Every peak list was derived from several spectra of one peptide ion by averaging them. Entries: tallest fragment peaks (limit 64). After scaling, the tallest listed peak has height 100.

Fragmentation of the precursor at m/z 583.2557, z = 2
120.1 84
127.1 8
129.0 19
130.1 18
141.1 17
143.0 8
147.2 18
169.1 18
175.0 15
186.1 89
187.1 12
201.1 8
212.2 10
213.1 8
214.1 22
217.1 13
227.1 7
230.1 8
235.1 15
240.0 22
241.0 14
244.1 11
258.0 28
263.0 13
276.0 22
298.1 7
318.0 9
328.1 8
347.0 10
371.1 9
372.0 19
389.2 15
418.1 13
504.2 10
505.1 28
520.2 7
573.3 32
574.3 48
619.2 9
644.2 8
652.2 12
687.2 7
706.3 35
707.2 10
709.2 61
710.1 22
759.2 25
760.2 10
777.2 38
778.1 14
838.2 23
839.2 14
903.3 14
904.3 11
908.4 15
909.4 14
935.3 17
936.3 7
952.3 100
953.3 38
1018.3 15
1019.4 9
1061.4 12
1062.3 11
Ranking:
1. QEMASDDIEK 99%
Modified residues: none | Elemental formula: C46H76N12O21S | Calculated monoisotopic mass: 1164.4969 Da | Bonds covered: 6 of 9
Matched peaks: 574.3 -> p-18^2+; 777.2 -> y7 or b7; 706.3 -> y6; 258.0 -> b2; 759.2 -> b7-18 or y7-18; 276.0 -> y2; 240.0 -> b2-18; 372.0 -> b3-17; 129.0 -> y1-18; 147.2 -> y1; 908.4 -> y8; 389.2 -> y3 or b3; 707.2 -> y6 13C; 504.2 -> y4; 619.2 -> y5; 371.1 -> b3-18 or y3-18; 230.1 -> a2; 644.2 -> b6-18

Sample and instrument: This sample is of Zea mays origin. Fragmentation type: HCD. MS2 resolution: low (0.5 m/z tolerance).